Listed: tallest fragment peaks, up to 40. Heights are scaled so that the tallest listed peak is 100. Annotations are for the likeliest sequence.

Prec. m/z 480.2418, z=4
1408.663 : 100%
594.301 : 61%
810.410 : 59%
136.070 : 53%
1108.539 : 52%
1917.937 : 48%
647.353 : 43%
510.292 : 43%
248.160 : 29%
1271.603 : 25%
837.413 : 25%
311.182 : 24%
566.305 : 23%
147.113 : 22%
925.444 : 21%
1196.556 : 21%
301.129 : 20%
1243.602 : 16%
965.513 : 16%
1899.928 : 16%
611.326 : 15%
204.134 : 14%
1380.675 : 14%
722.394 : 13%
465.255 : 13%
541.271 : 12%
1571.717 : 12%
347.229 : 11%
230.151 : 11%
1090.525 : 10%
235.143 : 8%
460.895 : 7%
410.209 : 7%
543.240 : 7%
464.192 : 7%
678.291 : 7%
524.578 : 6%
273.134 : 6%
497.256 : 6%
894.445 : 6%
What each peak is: 147.11 is y1 +K, 248.16 is y2 +T, 347.23 is y3 +V, 510.29 is y4 +Y, 647.35 is y5 +H, 810.41 is y6 +Y, 925.44 is y7 +D, 541.27 is y9^2 +GV, 1196.56 is y10 +D, 311.18 is b3 +GPR, 465.26 is b5 +PG, 594.30 is b6 +E, 722.39 is b7 +K, 837.41 is b8 +D, 894.45 is b9 +G, 497.26 is b10^2 +V, 1108.54 is b11 +D, 1271.60 is b12 +Y, 1408.66 is b13 +H, 1571.72 is b14 +Y, 524.58 is b14^3, 230.15 is y2-H2O, 410.21 is b8-H2O^2, 1090.53 is b11-H2O, 566.31 is a6, 1243.60 is a12, 1917.94 is precursor, 273.13 is internal-YH-CO, 301.13 is internal-YH, 464.19 is internal-YHY
Suggested sequence: GPRPGEKDGVDYHYVTK - 99%
PTMs: none; Formula: C85H128N24O27; Calculated mass: 1916.9381 Da; Precursor error: +0.0 ppm; Share of listed intensity explained: 83%; Protein: guanylate kinase (SMACR_01050, A0A8S8ZW15); Protein positions: 66-82; Taxon: Sordaria macrospora; Neutral mass: 1916.938 Da; Order taken from the database: G1-R3, P4-G5

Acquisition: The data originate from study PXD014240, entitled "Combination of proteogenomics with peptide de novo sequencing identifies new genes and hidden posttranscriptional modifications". Sample from Sordaria macrospora. Sample details: strain: R19027 (wild type); genotype: wild type; genome: PRJNA391581; material: mycelium; time: 7 days; medium: BMM liquid medium; method: trypsin digestion, pH 8. Enzymatic digestion was performed using trypsin.